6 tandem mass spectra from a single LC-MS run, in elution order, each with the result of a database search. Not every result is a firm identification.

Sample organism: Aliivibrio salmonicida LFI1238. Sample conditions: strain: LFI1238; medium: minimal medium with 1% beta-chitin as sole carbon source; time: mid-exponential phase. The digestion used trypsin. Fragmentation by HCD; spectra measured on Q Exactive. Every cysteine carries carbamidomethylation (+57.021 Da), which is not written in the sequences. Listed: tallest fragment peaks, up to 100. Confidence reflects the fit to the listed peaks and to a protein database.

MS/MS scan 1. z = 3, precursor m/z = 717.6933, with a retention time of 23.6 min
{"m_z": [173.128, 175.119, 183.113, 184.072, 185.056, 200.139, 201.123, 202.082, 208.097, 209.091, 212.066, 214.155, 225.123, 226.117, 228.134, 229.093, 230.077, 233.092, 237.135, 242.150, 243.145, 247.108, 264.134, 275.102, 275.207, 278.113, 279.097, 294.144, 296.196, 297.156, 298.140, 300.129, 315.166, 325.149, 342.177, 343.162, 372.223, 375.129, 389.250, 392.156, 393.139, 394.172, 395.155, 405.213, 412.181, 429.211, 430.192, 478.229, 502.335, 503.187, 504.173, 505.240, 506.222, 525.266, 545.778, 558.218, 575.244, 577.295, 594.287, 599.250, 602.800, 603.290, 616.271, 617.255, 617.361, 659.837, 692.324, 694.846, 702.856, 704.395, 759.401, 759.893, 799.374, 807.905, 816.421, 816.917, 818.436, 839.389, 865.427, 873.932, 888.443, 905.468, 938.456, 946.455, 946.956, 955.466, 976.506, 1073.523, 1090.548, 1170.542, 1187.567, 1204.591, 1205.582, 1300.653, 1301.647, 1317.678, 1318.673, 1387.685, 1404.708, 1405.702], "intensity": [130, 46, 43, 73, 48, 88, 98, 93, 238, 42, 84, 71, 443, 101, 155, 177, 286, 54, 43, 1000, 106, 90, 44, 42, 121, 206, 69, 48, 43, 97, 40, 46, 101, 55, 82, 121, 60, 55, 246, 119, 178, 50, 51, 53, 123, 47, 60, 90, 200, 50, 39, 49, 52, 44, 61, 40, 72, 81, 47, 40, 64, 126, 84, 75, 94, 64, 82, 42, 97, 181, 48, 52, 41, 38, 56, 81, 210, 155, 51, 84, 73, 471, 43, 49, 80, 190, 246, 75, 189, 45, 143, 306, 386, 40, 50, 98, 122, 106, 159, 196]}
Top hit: unassigned

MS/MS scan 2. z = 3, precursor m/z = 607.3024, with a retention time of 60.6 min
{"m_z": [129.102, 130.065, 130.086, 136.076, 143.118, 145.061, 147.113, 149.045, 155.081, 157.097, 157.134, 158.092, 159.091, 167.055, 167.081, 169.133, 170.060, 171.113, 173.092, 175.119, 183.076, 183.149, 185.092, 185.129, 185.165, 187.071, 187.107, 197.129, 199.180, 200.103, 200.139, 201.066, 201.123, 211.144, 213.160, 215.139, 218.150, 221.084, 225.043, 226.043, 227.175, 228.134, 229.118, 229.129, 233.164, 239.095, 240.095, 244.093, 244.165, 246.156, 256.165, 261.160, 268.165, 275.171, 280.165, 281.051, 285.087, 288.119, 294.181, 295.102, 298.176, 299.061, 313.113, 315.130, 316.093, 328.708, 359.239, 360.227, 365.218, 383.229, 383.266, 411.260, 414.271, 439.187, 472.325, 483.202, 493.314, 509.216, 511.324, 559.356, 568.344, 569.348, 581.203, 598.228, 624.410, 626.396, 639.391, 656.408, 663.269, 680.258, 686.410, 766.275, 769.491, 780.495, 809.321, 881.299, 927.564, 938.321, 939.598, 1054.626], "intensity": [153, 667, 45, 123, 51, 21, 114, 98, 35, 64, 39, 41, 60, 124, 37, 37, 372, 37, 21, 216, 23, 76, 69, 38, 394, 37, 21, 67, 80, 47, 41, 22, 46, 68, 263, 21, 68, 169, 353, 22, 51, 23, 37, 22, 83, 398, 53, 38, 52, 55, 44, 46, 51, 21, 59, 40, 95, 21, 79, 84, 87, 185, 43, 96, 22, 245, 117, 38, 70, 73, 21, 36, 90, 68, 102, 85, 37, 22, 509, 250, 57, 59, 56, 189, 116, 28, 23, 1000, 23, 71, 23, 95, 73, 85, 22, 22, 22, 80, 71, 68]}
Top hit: not identified

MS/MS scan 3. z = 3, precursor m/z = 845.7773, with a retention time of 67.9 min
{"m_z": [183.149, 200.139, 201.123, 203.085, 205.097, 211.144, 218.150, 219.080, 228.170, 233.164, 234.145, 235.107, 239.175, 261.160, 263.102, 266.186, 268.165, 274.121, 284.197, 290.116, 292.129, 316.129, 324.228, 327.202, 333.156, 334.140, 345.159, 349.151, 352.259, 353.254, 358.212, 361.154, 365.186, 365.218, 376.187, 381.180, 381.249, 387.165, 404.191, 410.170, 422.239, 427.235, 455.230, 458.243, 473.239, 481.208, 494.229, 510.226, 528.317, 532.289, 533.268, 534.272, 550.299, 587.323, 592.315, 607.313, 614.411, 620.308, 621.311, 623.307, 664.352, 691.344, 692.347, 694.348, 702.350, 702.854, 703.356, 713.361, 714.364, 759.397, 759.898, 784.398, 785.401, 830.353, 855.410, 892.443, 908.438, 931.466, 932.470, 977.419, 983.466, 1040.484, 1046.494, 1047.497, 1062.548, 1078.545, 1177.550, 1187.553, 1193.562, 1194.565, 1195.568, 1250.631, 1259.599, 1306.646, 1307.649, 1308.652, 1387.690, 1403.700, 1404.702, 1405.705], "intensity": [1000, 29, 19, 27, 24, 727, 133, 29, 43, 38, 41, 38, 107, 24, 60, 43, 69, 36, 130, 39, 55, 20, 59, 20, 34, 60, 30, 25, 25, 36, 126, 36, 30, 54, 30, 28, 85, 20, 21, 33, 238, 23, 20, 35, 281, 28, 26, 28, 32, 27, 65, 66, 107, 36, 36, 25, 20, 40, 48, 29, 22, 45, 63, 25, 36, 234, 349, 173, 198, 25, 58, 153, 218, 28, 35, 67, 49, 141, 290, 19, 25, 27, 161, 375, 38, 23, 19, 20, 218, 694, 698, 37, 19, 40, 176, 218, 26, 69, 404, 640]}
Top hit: FDDVVVATGVKPRAPTLEGSDHPK (toss-up, 40%)
Peak identities: y9 = 983.47, y12 +RAP = 1307.65, y13 +P = 1404.70, y13++ = 702.85, y13-NH3++ = 694.35, a2 = 235.11, y13++ iso1 = 703.36, y12 iso1 = 1308.65, y13 iso1 = 1405.71

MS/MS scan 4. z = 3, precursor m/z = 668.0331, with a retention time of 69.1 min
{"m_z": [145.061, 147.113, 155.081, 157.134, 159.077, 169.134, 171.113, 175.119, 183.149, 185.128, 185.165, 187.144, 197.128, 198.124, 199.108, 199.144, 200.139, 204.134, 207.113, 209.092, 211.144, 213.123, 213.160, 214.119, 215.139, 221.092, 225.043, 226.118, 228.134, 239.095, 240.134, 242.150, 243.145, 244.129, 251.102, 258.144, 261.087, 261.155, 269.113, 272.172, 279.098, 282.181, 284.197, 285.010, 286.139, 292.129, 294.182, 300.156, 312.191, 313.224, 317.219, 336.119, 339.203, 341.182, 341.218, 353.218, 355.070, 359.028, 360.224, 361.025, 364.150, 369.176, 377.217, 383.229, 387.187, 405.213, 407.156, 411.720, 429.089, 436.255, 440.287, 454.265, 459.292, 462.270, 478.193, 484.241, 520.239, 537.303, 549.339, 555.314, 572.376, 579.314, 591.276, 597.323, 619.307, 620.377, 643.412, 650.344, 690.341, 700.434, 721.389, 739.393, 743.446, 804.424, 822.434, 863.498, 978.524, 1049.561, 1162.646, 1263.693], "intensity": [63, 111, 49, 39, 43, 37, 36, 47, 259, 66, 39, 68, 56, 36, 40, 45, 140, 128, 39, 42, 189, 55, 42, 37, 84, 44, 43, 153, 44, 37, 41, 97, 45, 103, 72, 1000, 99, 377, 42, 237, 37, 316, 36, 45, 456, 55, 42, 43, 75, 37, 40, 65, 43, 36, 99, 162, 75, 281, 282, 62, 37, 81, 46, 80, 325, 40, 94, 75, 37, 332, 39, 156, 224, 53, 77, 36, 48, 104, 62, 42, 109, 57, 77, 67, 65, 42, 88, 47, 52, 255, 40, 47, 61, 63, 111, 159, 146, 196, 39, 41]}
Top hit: none found

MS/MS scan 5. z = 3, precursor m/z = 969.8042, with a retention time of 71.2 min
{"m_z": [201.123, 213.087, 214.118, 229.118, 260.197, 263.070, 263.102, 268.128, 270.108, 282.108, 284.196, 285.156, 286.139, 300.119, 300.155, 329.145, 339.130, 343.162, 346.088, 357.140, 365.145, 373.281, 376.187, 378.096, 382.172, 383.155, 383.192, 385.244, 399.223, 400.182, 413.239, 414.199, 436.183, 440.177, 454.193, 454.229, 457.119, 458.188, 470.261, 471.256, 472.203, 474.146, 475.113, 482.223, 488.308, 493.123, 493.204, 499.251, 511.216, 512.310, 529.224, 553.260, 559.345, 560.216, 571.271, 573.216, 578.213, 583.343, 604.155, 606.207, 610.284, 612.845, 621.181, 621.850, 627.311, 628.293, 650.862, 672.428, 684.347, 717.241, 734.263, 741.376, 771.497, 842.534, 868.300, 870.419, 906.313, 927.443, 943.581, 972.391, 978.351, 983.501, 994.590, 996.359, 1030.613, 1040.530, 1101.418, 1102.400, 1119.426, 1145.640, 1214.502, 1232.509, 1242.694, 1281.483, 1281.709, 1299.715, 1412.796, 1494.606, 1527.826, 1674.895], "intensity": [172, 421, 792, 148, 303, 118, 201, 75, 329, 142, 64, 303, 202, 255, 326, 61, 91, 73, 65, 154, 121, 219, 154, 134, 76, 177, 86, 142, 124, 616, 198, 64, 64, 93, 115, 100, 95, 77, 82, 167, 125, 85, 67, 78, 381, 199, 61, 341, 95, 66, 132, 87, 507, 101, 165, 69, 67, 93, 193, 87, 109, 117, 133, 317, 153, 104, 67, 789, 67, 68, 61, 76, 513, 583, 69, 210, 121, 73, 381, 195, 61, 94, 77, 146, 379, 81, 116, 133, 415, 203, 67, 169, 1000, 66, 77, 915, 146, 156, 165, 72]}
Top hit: unknown
Seems to contain ions of: NVADVQDDDM(+15.99)IFDLGPDSTAVLADIIK, charge 3, m/z 969.47; its peaks: b2 = 214.12, y2 = 260.20, b3 = 285.16, y3 = 373.28, b4 = 400.18, y4 = 488.31, b5 = 499.25, y5 = 559.35, b6 = 627.31, y6 = 672.43, y7 = 771.50, y8 = 842.53, y9 = 943.58, b9 = 972.39, y10 = 1030.61, b10 = 1119.43, y11 = 1145.64, b11 = 1232.51, y12 = 1242.69, y13 = 1299.72, y14 = 1412.80, b13 = 1494.61, y15 = 1527.83, y16 = 1674.90

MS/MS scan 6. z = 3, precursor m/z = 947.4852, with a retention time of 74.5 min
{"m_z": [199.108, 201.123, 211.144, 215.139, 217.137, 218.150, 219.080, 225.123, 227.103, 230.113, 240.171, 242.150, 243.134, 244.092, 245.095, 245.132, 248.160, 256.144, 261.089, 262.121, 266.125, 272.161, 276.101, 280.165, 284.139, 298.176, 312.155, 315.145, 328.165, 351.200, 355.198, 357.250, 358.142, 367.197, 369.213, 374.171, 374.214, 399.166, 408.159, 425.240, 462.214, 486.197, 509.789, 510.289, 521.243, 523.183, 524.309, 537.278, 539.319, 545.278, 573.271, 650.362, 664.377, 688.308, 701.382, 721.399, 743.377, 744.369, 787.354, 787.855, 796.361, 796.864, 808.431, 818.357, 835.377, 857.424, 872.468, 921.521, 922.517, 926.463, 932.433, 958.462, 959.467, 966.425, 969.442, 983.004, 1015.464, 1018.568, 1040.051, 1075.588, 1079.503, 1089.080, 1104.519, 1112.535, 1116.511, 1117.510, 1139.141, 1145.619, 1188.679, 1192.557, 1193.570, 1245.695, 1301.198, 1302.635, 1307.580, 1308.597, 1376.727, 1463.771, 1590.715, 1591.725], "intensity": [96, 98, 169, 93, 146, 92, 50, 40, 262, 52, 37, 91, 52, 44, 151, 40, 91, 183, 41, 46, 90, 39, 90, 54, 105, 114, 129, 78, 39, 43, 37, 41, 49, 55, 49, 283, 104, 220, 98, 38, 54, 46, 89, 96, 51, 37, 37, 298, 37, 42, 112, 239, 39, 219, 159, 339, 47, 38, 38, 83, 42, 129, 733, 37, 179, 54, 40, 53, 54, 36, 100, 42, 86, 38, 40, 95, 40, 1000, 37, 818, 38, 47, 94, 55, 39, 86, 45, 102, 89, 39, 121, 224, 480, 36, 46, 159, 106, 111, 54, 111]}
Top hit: no reliable match